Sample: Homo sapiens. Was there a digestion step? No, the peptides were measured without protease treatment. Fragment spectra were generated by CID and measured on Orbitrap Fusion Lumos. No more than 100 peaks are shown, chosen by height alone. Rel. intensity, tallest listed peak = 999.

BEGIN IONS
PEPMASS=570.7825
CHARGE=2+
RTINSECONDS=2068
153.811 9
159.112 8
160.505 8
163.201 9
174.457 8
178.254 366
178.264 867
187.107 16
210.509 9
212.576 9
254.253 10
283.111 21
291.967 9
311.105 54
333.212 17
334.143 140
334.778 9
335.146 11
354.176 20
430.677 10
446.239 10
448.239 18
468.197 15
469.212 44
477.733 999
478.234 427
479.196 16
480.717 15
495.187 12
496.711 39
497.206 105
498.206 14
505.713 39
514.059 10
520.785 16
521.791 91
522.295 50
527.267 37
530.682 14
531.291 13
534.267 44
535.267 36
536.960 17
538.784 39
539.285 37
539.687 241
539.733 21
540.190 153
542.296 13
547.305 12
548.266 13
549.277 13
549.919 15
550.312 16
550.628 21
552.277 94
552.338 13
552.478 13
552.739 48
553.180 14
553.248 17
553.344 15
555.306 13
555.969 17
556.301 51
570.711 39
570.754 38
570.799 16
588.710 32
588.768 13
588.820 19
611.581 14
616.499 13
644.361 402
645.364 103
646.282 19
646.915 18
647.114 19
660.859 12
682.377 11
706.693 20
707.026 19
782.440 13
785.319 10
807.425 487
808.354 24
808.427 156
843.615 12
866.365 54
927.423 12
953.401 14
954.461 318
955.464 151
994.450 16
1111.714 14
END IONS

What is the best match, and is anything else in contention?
{"SVM[Oxidation]YPVDSVK": "99%"}

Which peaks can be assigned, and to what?
333.212: y3, 448.239: y4, 547.305: y5, 644.361: y6, 807.425: y7, 954.461: y8, 477.733: y8++, 527.267: y9++, 187.107: b2, 334.143: b3, 497.206: b4, 808.354: b7, 994.450: b9, 479.196: b4-H2O, 159.112: a2, 469.212: a4, 538.784: prec-CH4SO++, 283.111: int M[Oxidation]Y-CO, 311.105: int M[Oxidation]Y, 335.146: b3 isotope, 478.234: y8++ isotope, 498.206: b4 isotope, 539.285: prec-CH4SO++ isotope, 645.364: y6 isotope, 808.427: y7 isotope, 955.464: y8 isotope